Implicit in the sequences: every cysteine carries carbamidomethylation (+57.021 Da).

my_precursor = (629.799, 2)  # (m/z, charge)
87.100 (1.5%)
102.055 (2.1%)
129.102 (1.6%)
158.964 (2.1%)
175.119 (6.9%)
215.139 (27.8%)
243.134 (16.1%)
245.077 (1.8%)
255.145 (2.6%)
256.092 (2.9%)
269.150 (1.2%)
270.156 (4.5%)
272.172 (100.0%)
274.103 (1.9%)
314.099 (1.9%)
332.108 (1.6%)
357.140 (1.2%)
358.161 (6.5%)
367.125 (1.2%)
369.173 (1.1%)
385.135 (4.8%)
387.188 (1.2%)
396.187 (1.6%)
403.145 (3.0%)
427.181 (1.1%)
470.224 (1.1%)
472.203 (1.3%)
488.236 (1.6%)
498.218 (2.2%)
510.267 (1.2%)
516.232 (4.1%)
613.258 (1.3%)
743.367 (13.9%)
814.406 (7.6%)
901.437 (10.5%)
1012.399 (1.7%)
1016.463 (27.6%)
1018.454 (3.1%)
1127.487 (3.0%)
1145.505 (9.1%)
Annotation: 102.055: imm E, 175.119: y1, 215.139: a2, 243.134: b2, 245.077: internal ED, 255.145: y2-NH3, 256.092: internal DSA-H2O, 272.172: y2, 274.103: internal DSA, 314.099: internal EDS-H2O, 332.108: internal EDS, 358.161: b3, 387.188: internal DSAL, 403.145: internal EDSA, 427.181: b4-H2O, 472.203: internal LNED, 488.236: a5, 498.218: b5-H2O, 516.232: b5, 613.258: y5-NH3, 814.406: y7, 901.437: y8, 1016.463: y9, 1127.487: y10-H2O, 1145.505: y10
Hits: {"IEDSALNEDPR": "near certain, 99%"}
Modifications: none | Calculated mass: 1257.5837 Da | Explained intensity: 86% | Bonds covered: 7 of 10 | From protein: Putative Surface associated S-layer protein (NCAV_0187, A0A2K5AP30) | Protein positions: 624-634 | Residues whose order the peaks leave open: L6-D9

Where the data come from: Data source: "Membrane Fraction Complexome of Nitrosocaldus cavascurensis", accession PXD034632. Sample species: Candidatus Nitrosocaldus cavascurensis. The sample: material: cell membrane fraction; medium: freshwater medium with 1 mM ammonium chloride and 1 mM pyruvate; setting: bioreactor batch culture at 68 °C, pH 7.0; extract: n-dodecyl-beta-D-maltoside solubilized membrane proteins, blue-native PAGE gel bands. Protein cleavage by trypsin. The data come from Q Exactive HF. Charge deconvolution was applied to those fragments whose charge was readable.